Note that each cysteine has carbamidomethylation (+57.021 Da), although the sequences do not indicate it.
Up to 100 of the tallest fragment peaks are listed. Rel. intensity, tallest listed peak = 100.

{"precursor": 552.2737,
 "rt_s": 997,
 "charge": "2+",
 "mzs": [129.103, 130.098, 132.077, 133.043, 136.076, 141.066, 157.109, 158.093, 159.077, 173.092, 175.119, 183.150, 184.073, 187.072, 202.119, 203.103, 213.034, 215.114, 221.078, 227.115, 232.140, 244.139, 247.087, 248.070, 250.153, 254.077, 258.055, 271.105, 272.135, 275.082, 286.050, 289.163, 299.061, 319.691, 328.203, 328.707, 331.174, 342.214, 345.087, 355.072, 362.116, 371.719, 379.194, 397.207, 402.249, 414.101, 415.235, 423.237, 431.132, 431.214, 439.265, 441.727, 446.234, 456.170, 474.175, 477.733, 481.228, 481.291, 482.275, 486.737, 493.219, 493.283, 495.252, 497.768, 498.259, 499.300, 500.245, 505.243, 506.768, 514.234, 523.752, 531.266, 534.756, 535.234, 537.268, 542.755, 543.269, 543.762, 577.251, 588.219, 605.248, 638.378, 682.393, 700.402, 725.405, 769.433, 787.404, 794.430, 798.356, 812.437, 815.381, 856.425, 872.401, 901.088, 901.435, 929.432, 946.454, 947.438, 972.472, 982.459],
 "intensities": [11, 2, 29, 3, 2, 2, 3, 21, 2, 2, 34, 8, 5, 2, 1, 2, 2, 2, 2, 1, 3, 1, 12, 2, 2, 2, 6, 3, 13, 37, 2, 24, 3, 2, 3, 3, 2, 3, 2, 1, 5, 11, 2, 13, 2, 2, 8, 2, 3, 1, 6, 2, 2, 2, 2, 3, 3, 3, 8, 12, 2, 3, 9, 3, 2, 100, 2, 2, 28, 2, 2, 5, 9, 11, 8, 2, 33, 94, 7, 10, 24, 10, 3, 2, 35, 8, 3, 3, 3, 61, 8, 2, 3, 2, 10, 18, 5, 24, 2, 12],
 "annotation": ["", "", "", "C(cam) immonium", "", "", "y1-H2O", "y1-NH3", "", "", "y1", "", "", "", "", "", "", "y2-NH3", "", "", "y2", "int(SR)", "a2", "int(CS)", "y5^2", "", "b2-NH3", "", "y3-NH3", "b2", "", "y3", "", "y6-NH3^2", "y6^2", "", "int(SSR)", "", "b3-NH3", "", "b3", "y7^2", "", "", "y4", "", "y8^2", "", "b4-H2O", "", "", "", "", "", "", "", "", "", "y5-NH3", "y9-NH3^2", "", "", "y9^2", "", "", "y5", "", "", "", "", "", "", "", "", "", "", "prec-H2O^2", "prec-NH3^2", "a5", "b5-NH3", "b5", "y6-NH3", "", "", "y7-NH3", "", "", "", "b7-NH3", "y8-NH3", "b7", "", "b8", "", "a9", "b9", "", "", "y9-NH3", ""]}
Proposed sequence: NCSSRPIGGR (secure)
Modifications: only the fixed ones; Chemical formula: C42H74N18O15S; Calculated mass: 1102.5302 Da; Mass error: +2.4 ppm; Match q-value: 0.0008; Source protein: Keratin-associated protein 11-1 (KRTAP11-1, Q8IUC1); Location: 9-18; Taxon: Homo sapiens

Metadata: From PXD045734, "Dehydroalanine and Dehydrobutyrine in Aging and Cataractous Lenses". Sample: Homo sapiens. Recorded for this sample: material: lens fiber cells; extract: urea-insoluble fraction; lens region: outer nucleus. Cleavage enzyme: trypsin. Instrument: Q Exactive; fragmentation: HCD.